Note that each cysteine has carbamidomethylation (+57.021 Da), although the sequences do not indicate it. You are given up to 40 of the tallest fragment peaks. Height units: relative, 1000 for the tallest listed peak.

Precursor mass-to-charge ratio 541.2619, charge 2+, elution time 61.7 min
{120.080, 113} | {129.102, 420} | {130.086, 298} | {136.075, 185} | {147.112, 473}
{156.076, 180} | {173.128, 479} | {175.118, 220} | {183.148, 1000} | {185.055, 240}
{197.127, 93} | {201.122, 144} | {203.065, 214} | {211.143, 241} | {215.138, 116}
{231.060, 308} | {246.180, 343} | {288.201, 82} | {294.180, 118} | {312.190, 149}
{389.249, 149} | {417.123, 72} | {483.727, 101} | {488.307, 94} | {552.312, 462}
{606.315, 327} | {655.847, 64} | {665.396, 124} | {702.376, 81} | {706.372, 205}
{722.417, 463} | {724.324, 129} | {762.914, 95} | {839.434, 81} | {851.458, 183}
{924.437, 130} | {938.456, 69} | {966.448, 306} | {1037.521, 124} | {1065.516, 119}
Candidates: {"DDEGLYTLR": "confident, 99%"}
Explained intensity: 28%
Source protein: Myomesin 2 (Myom2, Q14BI5)
Taxon: Mus musculus
Measured neutral mass: 1080.509 Da
Peak labels: {"y1": 175.118, "y2": 288.201, "y3": 389.249, "y4": 552.312, "y5": 665.396, "y6": 722.417, "y7": 851.458, "b2": 231.060, "b4": 417.123, "a2": 203.065, "Y immonium": 136.075}

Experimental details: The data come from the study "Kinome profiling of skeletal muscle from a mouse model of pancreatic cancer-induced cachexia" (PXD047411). The biological source of the sample is Mus musculus. Conditions of this sample: strain: C57BL/6J; material: quadriceps muscle; extract: multiplexed kinase inhibitor bead enrichment. Cleavage enzyme: trypsin. Measured on Q Exactive HF (HCD).